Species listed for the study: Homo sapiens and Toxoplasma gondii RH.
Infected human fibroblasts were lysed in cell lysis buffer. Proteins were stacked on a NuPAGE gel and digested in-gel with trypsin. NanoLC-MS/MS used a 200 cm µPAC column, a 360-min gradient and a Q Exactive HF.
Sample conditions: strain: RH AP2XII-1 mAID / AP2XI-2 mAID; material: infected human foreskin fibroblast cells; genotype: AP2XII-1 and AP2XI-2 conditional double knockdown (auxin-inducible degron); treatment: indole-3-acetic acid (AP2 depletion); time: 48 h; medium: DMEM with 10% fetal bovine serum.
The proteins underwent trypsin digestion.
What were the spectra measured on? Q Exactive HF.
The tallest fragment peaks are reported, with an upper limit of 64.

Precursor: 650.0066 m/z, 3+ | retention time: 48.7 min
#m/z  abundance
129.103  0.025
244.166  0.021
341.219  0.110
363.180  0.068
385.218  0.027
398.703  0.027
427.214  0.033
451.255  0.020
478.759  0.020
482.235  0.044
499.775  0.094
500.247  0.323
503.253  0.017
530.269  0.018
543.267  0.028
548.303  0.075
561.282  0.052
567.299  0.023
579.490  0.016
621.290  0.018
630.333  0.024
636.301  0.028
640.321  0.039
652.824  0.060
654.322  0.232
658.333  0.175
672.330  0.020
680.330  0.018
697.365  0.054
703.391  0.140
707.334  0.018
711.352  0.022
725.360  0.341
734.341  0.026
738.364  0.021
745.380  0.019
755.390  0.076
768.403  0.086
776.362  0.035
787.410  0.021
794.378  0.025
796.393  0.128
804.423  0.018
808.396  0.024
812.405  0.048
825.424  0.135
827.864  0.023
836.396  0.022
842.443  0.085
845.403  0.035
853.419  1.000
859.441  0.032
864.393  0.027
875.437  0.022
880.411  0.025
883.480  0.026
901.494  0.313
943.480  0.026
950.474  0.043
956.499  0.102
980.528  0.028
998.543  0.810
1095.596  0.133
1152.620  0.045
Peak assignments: y1-H2O = 129.103 | y2 = 244.166 | y3 = 341.219 | b7++ = 363.180 | b3 = 385.218 | b8++ = 398.703 | b9++ = 427.214 | y8++ = 451.255 | b4-H2O = 482.235 | y9++ = 499.775 | b4 = 500.247 | y10++ = 548.303 | int(PTPHQ) = 561.282 | b6 = 654.322 | int(PPTPHQ) = 658.333 | a7 = 697.365 | y6 = 703.391 | b7 = 725.360 | a8 = 768.403 | y7-NH3 = 787.410 | b8 = 796.393 | a9 = 825.424 | b9-NH3 = 836.396 | b9 = 853.419 | y8-H2O = 883.480 | y8 = 901.494 | b10 = 950.474 | y9-H2O = 980.528 | y9 = 998.543 | y10 = 1095.596 | y11 = 1152.620
Suggested sequence: RLDDPGAAGPPPTPHQPPK 0.99
Precursor error: +0.9 ppm
Share of listed intensity explained: 82%
Cleavages seen: 11 of 18
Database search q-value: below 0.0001
Species: Toxoplasma gondii
Precursor neutral mass: 1946.998 Da
Order taken from the database: R1-D3, P5-G6, P12-T13, P14-Q16, P18-K19